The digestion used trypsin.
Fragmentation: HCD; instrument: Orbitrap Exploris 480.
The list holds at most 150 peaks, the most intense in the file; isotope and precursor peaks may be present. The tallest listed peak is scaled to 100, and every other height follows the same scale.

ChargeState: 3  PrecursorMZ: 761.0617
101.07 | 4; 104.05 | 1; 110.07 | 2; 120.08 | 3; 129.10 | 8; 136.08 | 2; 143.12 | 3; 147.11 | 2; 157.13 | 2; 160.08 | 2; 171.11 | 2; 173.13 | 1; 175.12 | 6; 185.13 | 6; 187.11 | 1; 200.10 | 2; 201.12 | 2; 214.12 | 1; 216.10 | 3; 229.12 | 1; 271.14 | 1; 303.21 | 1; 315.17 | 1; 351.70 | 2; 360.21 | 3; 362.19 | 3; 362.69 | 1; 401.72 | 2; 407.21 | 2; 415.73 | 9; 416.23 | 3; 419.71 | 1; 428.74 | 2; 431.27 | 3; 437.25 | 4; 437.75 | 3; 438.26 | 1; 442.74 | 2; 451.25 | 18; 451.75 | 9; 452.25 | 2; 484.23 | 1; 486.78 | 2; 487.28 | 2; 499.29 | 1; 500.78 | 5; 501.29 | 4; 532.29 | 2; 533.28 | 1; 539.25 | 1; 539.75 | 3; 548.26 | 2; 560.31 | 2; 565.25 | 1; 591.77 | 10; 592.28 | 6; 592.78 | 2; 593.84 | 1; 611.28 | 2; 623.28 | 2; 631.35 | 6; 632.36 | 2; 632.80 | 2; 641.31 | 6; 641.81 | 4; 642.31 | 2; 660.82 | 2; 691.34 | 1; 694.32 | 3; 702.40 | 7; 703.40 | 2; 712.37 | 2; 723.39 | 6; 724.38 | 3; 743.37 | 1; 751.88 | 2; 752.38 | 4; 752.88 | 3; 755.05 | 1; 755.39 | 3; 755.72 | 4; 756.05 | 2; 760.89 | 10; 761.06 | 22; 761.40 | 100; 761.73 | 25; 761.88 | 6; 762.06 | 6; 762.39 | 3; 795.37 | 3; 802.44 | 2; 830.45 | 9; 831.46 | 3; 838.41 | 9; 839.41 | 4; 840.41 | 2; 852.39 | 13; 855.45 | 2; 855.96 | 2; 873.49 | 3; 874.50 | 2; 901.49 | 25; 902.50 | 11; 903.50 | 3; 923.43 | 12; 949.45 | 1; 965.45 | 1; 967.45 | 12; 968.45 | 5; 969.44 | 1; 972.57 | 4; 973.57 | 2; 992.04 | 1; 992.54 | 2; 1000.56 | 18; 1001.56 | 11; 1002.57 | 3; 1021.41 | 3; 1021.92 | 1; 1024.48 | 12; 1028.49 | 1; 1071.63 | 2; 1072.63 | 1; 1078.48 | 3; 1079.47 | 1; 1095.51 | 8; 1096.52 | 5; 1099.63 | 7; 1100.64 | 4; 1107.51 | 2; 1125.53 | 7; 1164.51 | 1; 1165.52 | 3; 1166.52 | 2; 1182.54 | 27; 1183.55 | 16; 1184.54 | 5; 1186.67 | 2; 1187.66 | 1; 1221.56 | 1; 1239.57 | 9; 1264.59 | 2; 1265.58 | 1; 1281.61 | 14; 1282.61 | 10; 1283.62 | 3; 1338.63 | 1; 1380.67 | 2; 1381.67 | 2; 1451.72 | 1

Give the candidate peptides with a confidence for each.
FRDLVAQAVVSQEDYEQKR (firm)

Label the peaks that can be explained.
101.07 → immonium Q
120.08 → immonium F
136.08 → immonium Y
143.12 → internal VA-CO
171.11 → internal VA
175.12 → y1
187.11 → internal VS
200.10 → internal AQ
201.12 → internal DL-CO
216.10 → internal SQ
229.12 → internal DL
271.14 → internal AQA
303.21 → y2
315.17 → internal VSQ
351.70 → b6^2
362.19 → y5^2
362.69 → y5^2 isotope
407.21 → b7-NH3^2
415.73 → b7^2
416.23 → b7^2 isotope
419.71 → y6^2
431.27 → y3
442.74 → b8-NH3^2
451.25 → b8^2
451.75 → b8^2 isotope
452.25 → b8^2 2nd isotope
484.23 → y7^2
500.78 → b9^2
501.29 → b9^2 isotope
532.29 → b4
539.25 → y8-H2O^2
539.75 → y8-NH3^2
548.26 → y8^2
560.31 → y4
591.77 → y9^2
592.28 → y9^2 isotope
592.78 → y9^2 2nd isotope
593.84 → b11^2
631.35 → b5
632.36 → b5 isotope
632.80 → y10-NH3^2
641.31 → y10^2
641.81 → y10^2 isotope
642.31 → y10^2 2nd isotope
702.40 → b6
703.40 → b6 isotope
723.39 → y5
755.39 → precursor-NH3^3
755.72 → precursor-NH3^3 isotope
761.06 → precursor^3
830.45 → b7
831.46 → b7 isotope
838.41 → y6
839.41 → y6 isotope
840.41 → y6 2nd isotope
873.49 → a8
874.50 → a8 isotope
901.49 → b8
902.50 → b8 isotope
903.50 → b8 2nd isotope
949.45 → y7-H2O
967.45 → y7
968.45 → y7 isotope
972.57 → a9
973.57 → a9 isotope
1000.56 → b9
1001.56 → b9 isotope
1002.57 → b9 2nd isotope
1071.63 → a10
1072.63 → a10 isotope
1078.48 → y8-NH3
1095.51 → y8
1096.52 → y8 isotope
1099.63 → b10
1100.64 → b10 isotope
1165.52 → y9-NH3
1166.52 → y9-NH3 isotope
1182.54 → y9
1183.55 → y9 isotope
1184.54 → y9 2nd isotope
1186.67 → b11
1187.66 → b11 isotope
1264.59 → y10-NH3
1265.58 → y10-NH3 isotope
1281.61 → y10
1282.61 → y10 isotope
1283.62 → y10 2nd isotope
1380.67 → y11
1381.67 → y11 isotope
1451.72 → y12

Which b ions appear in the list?
b4, b5, b6, b7, b8, b9, b10 and b11.

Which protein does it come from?
Efflux RND transporter periplasmic adaptor subunit (C3Y92_12865, A0A4P6I2K8, Solidesulfovibrio carbinolicus), residues 135 to 153.

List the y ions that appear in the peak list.
y1, y2, y3, y4, y5, y6, y7, y8, y9, y10, y11 and y12.

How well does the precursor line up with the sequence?
The mass error is +5.9 ppm, as the calculated m/z is 761.0572.